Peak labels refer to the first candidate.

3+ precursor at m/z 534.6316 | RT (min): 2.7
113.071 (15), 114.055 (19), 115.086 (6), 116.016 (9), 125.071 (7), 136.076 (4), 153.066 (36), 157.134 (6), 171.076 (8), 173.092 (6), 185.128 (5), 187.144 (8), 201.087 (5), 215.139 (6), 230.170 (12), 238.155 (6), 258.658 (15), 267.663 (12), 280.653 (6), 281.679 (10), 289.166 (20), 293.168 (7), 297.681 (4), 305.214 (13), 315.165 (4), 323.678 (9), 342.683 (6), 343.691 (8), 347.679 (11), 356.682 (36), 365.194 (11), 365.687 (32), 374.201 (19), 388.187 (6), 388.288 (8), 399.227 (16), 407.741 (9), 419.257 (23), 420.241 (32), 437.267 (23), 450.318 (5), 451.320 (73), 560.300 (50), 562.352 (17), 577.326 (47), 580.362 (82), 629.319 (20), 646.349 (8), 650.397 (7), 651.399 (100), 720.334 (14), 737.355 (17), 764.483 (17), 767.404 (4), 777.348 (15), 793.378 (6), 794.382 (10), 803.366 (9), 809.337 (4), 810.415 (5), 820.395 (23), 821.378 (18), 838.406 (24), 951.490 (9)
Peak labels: internal LA-CO at 157.13, internal AE-CO at 173.09, internal LA at 185.13, internal TL-CO at 187.14, internal AE at 201.09, internal TL at 215.14, b2-NH3++ at 280.65, y2-H2O++ at 281.68, b2++ at 289.17, whole tag at 305.21, b1+ at 420.24, y1+ at 451.32, b2-NH3+ at 560.30, y2-H2O+ at 562.35, b2+ at 577.33, y2+ at 580.36, y3+ at 651.40, b3-NH3+ at 720.33, b3+ at 737.36, y4+ at 764.48, a4+ at 810.42, b4-H2O+ at 820.40, b4-NH3+ at 821.38, b4+ at 838.41, b5+ at 951.49
Ranked matches:
1. (tmtpro)-DR(cit)C(cam)TLAEK(tmtpro) (very likely, 90%)
Modified residues: a TMTpro tag on the N-terminus, citrullination on R2, carbamidomethylation on C3 and a TMTpro tag on K8
Molecular formula: C55[13C]14H118N14[15N]4O22S
Precursor error: -0.6 ppm
Intensity explained: 57%
Bond coverage: 7 of 7
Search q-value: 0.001
Protein: Cofilin-1 (CFL1, P23528)
Position in protein: 145-152
Taxon: Homo sapiens
Neutral mass: 1600.873 Da
Residues whose order the peaks leave open: none

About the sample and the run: Sample source (organism): Homo sapiens. Experimental condition: run type: fraction series; material: spinal cord tissue; extract: high-pH reversed-phase peptide fraction; fraction: 60. Proteins were subjected to digestion with trypsin. The instrument was Orbitrap Astral, and the fragmentation method was HCD.